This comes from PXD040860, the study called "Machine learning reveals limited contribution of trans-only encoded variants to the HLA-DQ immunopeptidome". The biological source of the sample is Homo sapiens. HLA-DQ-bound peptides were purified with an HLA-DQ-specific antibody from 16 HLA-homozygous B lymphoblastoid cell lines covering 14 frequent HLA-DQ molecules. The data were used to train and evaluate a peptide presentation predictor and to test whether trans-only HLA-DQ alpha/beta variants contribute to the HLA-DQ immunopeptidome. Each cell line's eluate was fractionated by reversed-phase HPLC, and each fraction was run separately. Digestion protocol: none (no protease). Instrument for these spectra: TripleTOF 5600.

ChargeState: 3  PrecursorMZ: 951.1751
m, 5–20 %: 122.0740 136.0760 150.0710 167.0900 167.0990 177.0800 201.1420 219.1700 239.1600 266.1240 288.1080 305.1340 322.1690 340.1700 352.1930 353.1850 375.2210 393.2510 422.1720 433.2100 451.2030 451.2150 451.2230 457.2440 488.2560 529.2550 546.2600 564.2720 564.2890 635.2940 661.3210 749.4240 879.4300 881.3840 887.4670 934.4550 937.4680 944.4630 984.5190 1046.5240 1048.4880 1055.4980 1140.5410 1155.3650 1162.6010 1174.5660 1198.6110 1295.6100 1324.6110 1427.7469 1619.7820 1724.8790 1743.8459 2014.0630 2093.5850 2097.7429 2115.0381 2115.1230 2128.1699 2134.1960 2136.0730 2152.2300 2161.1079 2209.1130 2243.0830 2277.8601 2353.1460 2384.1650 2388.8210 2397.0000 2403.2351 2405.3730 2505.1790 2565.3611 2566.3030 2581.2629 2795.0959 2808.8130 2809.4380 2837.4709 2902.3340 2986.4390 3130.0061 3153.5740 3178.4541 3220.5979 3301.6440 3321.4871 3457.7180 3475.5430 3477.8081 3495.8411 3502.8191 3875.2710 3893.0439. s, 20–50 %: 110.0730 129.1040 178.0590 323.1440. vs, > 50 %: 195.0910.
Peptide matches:
1. KAKQLRSDLSSFDMLRYVETLLTH (uncertain, 60%)
Observed mass: 2850.503 Da
Explained peaks: 110.0730 -> immonium H; 136.0760 -> immonium Y; 352.1930 -> y3-H2O+; 488.2560 -> y8++; 1055.4980 -> y18-NH3++; 1198.6110 -> y20++; 1724.8790 -> y14+